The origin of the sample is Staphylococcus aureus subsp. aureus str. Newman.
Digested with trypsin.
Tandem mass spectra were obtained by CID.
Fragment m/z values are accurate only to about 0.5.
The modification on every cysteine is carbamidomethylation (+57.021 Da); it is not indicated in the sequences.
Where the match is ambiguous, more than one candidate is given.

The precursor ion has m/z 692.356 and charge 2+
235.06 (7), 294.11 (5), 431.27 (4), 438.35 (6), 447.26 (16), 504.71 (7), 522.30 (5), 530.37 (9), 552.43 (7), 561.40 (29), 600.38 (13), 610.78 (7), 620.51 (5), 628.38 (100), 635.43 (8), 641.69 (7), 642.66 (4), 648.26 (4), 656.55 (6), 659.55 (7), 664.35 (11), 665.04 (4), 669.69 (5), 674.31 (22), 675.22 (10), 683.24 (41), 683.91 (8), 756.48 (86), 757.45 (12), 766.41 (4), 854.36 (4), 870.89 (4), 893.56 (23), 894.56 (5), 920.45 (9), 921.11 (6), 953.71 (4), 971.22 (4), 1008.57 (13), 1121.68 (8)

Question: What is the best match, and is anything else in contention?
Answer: YVIDHPEVQQR
Estimated confidence: 99%

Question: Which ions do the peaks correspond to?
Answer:
| m/z | ion |
|---|---|
| 431.27 | y3 |
| 438.35 | y7-H2O^2 |
| 447.26 | y7^2 |
| 530.37 | y4 |
| 552.43 | y9-H2O^2 |
| 561.40 | y9^2 |
| 600.38 | a5 |
| 628.38 | b5 |
| 659.55 | y5 |
| 683.24 | precursor-H2O^2 |
| 756.48 | y6 |
| 757.45 | y6 iso1 |
| 854.36 | b7 |
| 893.56 | y7 |
| 894.56 | y7 iso1 |
| 1008.57 | y8 |
| 1121.68 | y9 |